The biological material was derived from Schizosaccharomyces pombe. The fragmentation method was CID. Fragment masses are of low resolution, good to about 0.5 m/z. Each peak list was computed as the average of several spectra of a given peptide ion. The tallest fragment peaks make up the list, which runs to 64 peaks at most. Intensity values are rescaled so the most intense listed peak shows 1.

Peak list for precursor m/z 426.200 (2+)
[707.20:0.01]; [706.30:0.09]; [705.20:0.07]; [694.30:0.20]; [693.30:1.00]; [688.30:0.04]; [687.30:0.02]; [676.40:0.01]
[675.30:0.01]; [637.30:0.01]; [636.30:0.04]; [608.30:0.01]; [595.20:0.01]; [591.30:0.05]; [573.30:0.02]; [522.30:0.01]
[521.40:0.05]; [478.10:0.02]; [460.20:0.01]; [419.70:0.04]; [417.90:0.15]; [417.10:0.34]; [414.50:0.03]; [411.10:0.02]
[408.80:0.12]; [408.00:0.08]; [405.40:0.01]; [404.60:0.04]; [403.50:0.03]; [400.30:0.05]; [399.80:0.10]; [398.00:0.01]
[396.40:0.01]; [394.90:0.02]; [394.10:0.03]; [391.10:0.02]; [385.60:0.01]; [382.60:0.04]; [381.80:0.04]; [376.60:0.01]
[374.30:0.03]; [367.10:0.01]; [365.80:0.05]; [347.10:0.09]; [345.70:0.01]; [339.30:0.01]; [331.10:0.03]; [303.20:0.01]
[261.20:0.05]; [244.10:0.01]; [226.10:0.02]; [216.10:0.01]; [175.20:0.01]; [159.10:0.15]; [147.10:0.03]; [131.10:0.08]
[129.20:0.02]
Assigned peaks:
147.10 y(1)
261.20 y(2)
374.30 y(3)
521.40 y(4)
636.30 y(5)
693.30 y(6)
347.10 y(6)²⁺
159.10 b(2)
331.10 b(4)
478.10 b(5)
591.30 b(6)
705.20 b(7)
129.20 y(1)-H2O
573.30 b(6)-H2O
688.30 b(7)-NH3
131.10 a(2)
417.10 p-H2O²⁺
522.30 y(4)+i
637.30 y(5)+i
694.30 y(6)+i
Assignment: SAGDM[Oxidation]INK (prob. 99%)
Modifications: oxidation on M5; Formula: C33H58N10O14S; Cleavages seen: 6 of 7; Residues whose order the peaks leave open: S1-A2